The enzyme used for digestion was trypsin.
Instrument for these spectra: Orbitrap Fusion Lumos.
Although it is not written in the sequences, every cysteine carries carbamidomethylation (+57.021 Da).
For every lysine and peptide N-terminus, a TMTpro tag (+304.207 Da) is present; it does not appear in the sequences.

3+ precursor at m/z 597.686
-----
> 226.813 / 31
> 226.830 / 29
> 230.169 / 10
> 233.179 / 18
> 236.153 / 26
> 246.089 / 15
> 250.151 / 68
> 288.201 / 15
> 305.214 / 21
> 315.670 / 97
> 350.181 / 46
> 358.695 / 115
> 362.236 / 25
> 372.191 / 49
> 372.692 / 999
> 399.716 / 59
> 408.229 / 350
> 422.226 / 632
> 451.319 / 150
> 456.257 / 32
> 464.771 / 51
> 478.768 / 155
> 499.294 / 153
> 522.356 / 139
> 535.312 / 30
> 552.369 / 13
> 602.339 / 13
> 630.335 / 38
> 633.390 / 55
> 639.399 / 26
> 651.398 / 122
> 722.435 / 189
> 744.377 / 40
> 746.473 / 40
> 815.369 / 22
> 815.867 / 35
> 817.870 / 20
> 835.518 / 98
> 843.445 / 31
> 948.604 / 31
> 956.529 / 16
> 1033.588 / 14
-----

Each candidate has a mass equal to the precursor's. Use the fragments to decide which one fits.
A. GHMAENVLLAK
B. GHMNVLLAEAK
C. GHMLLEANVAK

B
Counting the matched b and y ions gives 7 for A, 18 for B and 7 for C.

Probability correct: 99%
Fragment ions: 372.692 is b4++, 422.226 is b5++, 722.435 is y4+, 478.768 is b6++, 499.294 is b2+, 451.319 is y1+, 522.356 is y2+, 651.398 is y3+, 835.518 is y5+, 315.670 is b3++, 250.151 is b2++, 633.390 is y3-H2O+, 744.377 is b4+, 630.335 is b3+, 843.445 is b5+, 948.604 is y6+, 535.312 is b7++, 362.236 is b1+, 305.214 is intact tag, 956.529 is b6+, 246.089 is int(MN), 602.339 is a3+